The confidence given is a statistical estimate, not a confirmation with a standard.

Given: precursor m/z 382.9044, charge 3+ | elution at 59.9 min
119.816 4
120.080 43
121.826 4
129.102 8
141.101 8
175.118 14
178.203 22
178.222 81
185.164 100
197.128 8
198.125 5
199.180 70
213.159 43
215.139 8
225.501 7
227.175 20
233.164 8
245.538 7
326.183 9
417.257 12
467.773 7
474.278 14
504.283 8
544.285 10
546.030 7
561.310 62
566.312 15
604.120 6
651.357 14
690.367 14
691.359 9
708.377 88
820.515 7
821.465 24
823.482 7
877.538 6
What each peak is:
y1 175.12
y2 417.26
y3 474.28
y4 561.31
y5 708.38
y6 821.47
y7²⁺ 467.77
b2 213.16
y4-NH3 544.29
y5-H2O 690.37
y5-NH3 691.36
a2 185.16
internal-LL-CO 199.18
internal-LL 227.18
imm(F) 120.08
Proposed peptides:
1. LVLLFSGK[+114.0429]R, very strong
Mods: a diglycine remnant of ubiquitin on K8
Formula: C53H91N15O13
Monoisotopic mass: 1145.6921 Da
Error: -0.6 ppm
Intensity explained: 68%
Backbone bonds with an ion: 7 of 8
Protein match: Phosphomevalonate kinase (PMVK, Q15126)
Measured neutral mass: 1145.691 Da
Residues whose order the peaks leave open: L1-V2

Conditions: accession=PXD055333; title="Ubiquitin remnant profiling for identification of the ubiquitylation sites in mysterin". The sample under study is from Homo sapiens. The sample: strain: HEK293T; material: cells; genotype: mysterin ATPase mutant (K2426A/K2775A) overexpression; extract: K-ε-GG ubiquitin remnant peptide enrichment. Digestion enzyme: trypsin. Fragmentation by HCD; spectra measured on Orbitrap Fusion Lumos.